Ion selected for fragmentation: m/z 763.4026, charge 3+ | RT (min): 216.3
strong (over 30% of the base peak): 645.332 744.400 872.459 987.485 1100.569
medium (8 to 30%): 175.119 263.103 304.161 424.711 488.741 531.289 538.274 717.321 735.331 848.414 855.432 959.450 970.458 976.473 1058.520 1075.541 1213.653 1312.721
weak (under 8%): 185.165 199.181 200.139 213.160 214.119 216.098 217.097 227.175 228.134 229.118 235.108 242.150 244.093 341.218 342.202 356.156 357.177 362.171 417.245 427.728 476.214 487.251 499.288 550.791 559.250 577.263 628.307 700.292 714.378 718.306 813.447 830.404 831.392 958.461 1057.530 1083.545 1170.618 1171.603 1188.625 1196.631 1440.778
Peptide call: FDVNTSAIQVLIDQVNNLER
Confidence: 0.99
PTMs: none
Error: +2.2 ppm
Share of listed intensity explained: 93%
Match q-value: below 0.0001
Observed mass: 2287.186 Da
Order taken from the database: S6-A7
Identified fragments:
| m/z | ion |
|---|---|
| 175.119 | y1 |
| 185.165 | internal VL-CO |
| 199.181 | internal LI-CO |
| 200.139 | internal QV-CO |
| 213.160 | internal VL |
| 214.119 | internal VN |
| 216.098 | internal NT |
| 227.175 | internal LI |
| 228.134 | internal QV |
| 229.118 | internal ID |
| 235.108 | a2 |
| 242.150 | internal IQ |
| 244.093 | internal DQ |
| 263.103 | b2 |
| 304.161 | y2 |
| 341.218 | internal IQV |
| 342.202 | internal LID |
| 357.177 | internal IDQ |
| 362.171 | b3 |
| 417.245 | y3 |
| 427.728 | y7-H2O++ |
| 476.214 | b4 |
| 531.289 | y4 |
| 550.791 | y9++ |
| 559.250 | b5-H2O |
| 577.263 | b5 |
| 628.307 | y5-NH3 |
| 645.332 | y5 |
| 714.378 | y19+++ |
| 717.321 | b7-H2O |
| 718.306 | b7-NH3 |
| 735.331 | b7 |
| 744.400 | y6 |
| 830.404 | b8-H2O |
| 831.392 | b8-NH3 |
| 848.414 | b8 |
| 855.432 | y7-NH3 |
| 872.459 | y7 |
| 958.461 | b9-H2O |
| 959.450 | b9-NH3 |
| 970.458 | y8-NH3 |
| 976.473 | b9 |
| 987.485 | y8 |
| 1057.530 | b10-H2O |
| 1058.520 | b10-NH3 |
| 1075.541 | b10 |
| 1083.545 | y9-NH3 |
| 1100.569 | y9 |
| 1170.618 | b11-H2O |
| 1171.603 | b11-NH3 |
| 1188.625 | b11 |
| 1196.631 | y10-NH3 |
| 1213.653 | y10 |
| 1312.721 | y11 |
| 1440.778 | y12 |

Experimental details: The sample comes from Drosophila melanogaster. Protease used: trypsin. Instrument: Q Exactive Plus (fragmentation by HCD).